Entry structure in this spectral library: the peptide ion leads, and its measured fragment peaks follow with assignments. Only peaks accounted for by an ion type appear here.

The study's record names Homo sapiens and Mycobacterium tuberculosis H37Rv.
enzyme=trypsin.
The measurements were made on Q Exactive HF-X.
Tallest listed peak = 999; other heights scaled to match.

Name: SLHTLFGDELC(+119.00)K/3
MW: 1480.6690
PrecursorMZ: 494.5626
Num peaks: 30
102.06 154 imm E
110.07 234 imm H
120.08 999 imm F
129.10 396 y1-H2O+
130.09 131 y1-NH3+
147.11 182 y1+
173.05 73 int GD
173.13 111 a2+
183.11 53 b2-H2O+
197.13 46 int TL-H2O
201.12 75 b2+
215.14 67 int TL
217.08 48 int DE-CO
239.11 91 int HT
245.08 63 int DE
251.15 54 int LH
302.10 63 int GDE
320.17 51 b3-H2O+
338.18 111 b3+
369.12 309 y2+
421.22 134 b4-H2O+
439.23 198 b4+
482.21 126 y3+
534.30 156 b5-H2O+
552.31 103 b5+
593.24 96 y4-H2O+
611.25 91 y4+
726.28 78 y5+
783.30 251 y6+
930.37 44 y7+
How sure: 0.90

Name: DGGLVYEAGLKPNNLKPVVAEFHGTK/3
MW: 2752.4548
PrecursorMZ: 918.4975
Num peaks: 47
110.07 51 imm H
129.10 539 y1-H2O+
136.08 74 imm Y
169.13 56 int PV-CO
173.06 37 b2+
197.13 56 int PV
228.13 66 int NL
230.08 580 b3+
235.14 35 int VY-CO
242.19 44 int LK
263.14 38 int VY
293.11 54 int YE
299.21 37 int GLK
305.18 102 y3+
315.17 360 a4+
326.15 55 int PNN
327.20 52 int GGLV
343.16 745 b4+
371.19 34 int EAGL
414.23 90 a5+
424.22 43 b5-H2O+
439.23 85 int PNNL
442.23 264 b5+
542.79 86 y10++
567.32 142 int PNNLK
589.31 120 y5+
605.29 43 b6+
606.84 46 y11++
718.35 51 y6+
734.34 35 b7+
789.39 110 y7+
825.95 167 y15++
888.46 126 y8+
890.00 115 y16++
975.05 158 y18++
987.52 49 y9+
1002.06 36 y19-NH3++
1010.57 207 y19++
1066.09 50 y20-H2O++
1075.09 166 y20++
1084.58 999 y10+
1147.62 46 b22-H2O++
1148.12 87 b22-H2O++ iso1
1156.62 429 b22++
1206.16 125 y22++
1212.67 102 y11+
1650.90 172 y15+
How sure: 0.99

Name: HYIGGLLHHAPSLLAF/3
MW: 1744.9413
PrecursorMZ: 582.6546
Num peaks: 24
110.07 739 imm H
120.08 978 imm F
136.08 190 imm Y
157.13 92 int LA-CO
166.09 999 y1+
169.10 89 int AP
185.09 85 int PS
185.13 129 int LA
201.12 86 int SL
237.12 411 y2+
273.14 269 a2+
301.13 558 b2+
396.20 167 b3-H2O+
414.21 82 b3+
514.78 353 b9++
550.29 531 b10++
633.33 250 b12-H2O++
642.34 271 b12++
689.87 279 b13-H2O++
698.88 225 b13++
754.42 103 b7+
891.48 235 b8+
1028.54 127 b9+
1099.58 184 b10+
How sure: 0.99

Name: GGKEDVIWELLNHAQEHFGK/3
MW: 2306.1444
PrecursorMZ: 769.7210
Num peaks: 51
102.06 41 imm E
110.07 264 imm H
120.08 94 imm F
129.10 999 y1-H2O+
147.11 65 y1+
159.09 127 imm W
186.12 148 y2-H2O+
204.13 196 y2+
243.15 101 b3+
245.08 47 int ED
300.15 42 y5-H2O++
300.17 44 int IW
316.13 97 int WE
344.14 101 int EDV
351.20 247 y3+
354.18 106 b4-H2O+
372.19 196 b4+
429.21 86 int IWE
477.23 73 y8++
487.21 145 b5+
488.26 116 y4+
534.25 56 y9++
558.29 45 a6+
586.28 161 b6+
617.30 59 y5+
647.34 80 y11++
699.37 151 b7+
711.86 54 y12++
731.71 45 y18+++
745.36 81 y6+
764.05 67 prec-NH3+++
796.39 59 y13-NH3++
804.90 183 y13++
816.40 194 y7+
852.93 42 y14-NH3++
861.44 153 y14++
885.44 62 b8+
910.45 47 b16++
910.97 76 y15++
953.46 149 y8+
968.49 103 y16++
1014.49 95 b9+
1024.50 51 y17-NH3++
1033.01 113 y17++
1050.48 42 y9-NH3+
1067.50 196 y9+
1127.57 56 b10+
1180.58 105 y10+
1293.67 73 y11+
1422.71 54 y12+
1608.79 39 y13+
How sure: 0.99